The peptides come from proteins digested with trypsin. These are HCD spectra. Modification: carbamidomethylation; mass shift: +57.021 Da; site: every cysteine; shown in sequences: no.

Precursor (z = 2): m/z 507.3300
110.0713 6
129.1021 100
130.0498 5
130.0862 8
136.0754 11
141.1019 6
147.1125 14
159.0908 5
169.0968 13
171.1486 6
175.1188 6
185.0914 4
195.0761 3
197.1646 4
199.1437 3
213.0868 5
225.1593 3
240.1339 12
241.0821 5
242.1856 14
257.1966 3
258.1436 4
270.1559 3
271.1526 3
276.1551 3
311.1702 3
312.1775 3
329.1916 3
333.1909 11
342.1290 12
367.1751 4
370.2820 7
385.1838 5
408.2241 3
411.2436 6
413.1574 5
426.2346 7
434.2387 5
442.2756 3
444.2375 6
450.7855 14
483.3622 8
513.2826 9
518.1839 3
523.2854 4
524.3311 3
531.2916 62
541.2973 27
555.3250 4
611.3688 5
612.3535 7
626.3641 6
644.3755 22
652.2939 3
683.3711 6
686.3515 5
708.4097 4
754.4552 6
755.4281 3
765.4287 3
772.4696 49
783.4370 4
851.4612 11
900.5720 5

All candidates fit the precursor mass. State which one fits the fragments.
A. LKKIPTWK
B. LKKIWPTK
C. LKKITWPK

A, peptide LKKIPTWK. b and y ions matched in the spectrum: 11 for A, 9 for B and 9 for C.

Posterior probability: 0.99
Peak identities:
  147.1125 y1
  333.1909 y2
  434.2387 y3
  531.2916 y4
  644.3755 y5
  772.4696 y6
  900.5720 y7
  450.7855 y7^2
  242.1856 b2
  370.2820 b3
  483.3622 b4
  129.1021 y1-18
  130.0862 y1-17
  513.2826 y4-18
  626.3641 y5-18
  754.4552 y6-18
  442.2756 y7-17^2
  225.1593 b2-17
  257.1966 KK internal
  367.1751 PTW-18 internal
  385.1838 PTW internal
  159.0908 immonium W